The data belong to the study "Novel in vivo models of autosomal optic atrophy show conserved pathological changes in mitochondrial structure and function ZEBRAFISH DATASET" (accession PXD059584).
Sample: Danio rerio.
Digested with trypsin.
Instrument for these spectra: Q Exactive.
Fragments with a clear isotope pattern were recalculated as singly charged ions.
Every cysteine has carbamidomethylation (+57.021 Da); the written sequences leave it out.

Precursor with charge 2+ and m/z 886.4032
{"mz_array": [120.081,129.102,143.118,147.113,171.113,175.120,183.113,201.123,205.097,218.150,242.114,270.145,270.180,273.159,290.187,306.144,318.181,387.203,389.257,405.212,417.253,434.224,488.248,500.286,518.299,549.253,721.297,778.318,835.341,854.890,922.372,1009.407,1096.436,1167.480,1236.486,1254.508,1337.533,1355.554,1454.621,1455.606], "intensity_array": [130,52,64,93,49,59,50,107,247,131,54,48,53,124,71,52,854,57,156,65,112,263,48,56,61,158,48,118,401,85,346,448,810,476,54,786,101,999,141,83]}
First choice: FGIVTSASSSGGGDDSEAK
Probability correct: 99%
Alternatives: none close
Molecular formula: C72H114N20O32; Precursor error: +0.6 ppm; Intensity explained: 91%; Backbone bonds with an ion: 15 of 18; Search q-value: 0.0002; Source protein: SAP domain-containing ribonucleoprotein isoform X1 (sarnp, A0AC58GQG8); Protein's organism: Danio rerio; Order taken from the database: F1-G2, G13-D14, S16-E17
Assignments: 147.113 y1, 218.150 y2, 434.224 y4, 549.253 y5, 721.297 y7, 778.318 y8, 835.341 y9, 922.372 y10, 1009.407 y11, 1096.436 y12, 1167.480 y13, 1254.508 y14, 1355.554 y15, 1454.621 y16, 205.097 b2, 318.181 b3, 417.253 b4, 518.299 b5, 129.102 y1-H2O, 201.123 y2-NH3, 1236.486 y14-H2O, 1337.533 y15-H2O, 500.286 b5-H2O, 290.187 a3, 389.257 a4, 143.118 GI-CO internal, 171.113 GI internal, 270.180 GIV internal, 120.081 Imm-F